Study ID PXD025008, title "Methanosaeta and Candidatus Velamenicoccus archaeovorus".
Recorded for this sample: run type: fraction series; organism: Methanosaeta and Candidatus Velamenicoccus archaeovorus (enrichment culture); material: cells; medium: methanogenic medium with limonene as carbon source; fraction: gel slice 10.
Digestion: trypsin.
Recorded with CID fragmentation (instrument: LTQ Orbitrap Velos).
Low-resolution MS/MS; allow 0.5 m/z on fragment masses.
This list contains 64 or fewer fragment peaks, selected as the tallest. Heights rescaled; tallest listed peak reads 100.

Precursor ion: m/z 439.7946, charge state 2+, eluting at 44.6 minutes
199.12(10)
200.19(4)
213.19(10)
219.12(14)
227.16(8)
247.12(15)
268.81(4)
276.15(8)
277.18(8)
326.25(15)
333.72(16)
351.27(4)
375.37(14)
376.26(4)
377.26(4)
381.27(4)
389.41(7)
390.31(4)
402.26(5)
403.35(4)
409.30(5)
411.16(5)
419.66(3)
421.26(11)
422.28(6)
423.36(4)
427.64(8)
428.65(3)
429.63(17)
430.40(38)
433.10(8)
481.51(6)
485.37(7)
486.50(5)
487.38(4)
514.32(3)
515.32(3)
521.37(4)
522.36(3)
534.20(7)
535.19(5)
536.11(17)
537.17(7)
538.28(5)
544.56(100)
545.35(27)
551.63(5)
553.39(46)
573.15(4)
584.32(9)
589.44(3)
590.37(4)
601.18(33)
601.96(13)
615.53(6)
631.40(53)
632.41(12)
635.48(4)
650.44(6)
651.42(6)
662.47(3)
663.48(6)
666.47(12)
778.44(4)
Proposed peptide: VLLPLAPR [very likely]
PTMs: none
Theoretical neutral mass: 877.5749 Da
Error: -0.3 ppm
Backbone bonds with an ion: 3 of 7
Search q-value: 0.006
Order not shown by the fragments: V1-L2, L5-R8
Ions assigned: 213.19 b(2), 277.18 y(5)^2, 326.25 b(3), 333.72 y(6)^2, 423.36 b(4), 430.40 precursor-H2O^2, 553.39 y(5), 589.44 b(6)-H2O, 666.47 y(6)